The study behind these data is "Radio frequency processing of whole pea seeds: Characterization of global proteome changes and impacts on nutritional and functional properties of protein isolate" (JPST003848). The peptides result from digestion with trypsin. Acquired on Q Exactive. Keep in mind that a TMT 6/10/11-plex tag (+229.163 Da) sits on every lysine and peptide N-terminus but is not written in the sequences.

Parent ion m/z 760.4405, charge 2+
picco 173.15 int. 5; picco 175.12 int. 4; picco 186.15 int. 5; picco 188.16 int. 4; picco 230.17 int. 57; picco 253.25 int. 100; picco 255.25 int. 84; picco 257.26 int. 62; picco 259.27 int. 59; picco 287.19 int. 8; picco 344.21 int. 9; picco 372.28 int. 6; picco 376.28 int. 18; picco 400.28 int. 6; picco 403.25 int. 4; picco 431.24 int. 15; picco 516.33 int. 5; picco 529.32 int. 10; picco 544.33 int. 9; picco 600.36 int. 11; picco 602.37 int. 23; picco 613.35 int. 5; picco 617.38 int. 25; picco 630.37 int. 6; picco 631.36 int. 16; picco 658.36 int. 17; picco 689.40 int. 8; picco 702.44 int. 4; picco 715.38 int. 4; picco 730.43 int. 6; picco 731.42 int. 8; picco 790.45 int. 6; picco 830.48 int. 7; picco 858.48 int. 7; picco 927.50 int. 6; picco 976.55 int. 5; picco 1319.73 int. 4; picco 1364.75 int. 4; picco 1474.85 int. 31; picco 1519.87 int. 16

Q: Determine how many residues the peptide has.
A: A total of 10 residues.

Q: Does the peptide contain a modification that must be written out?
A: No modification to report.

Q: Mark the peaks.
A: 376.28 y1 +K, 602.37 y3 +PE, 689.40 y4 +S, 790.45 y5 +T, 976.55 y7 +SV, 344.21 b1 +N, 431.24 b2 +S, 544.33 b3 +L, 631.36 b4 +S, 730.43 b5 +V, 613.35 b4-H2O, 403.25 a2, 516.33 a3, 702.44 a5, 1519.87 precursor, 230.17 cleaved tag

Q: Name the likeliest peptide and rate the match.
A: NSLSVTSPEK (very strong)

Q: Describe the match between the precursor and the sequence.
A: theoretical_mz=760.4402; error=+0.3 ppm.

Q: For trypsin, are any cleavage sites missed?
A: It has none.

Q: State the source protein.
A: Vacuolar-sorting receptor 1 (BP80, P93484, Pisum sativum), residues 29 to 38 (shared; other genes: 1).

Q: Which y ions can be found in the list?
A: y1, y3, y4, y5 and y7.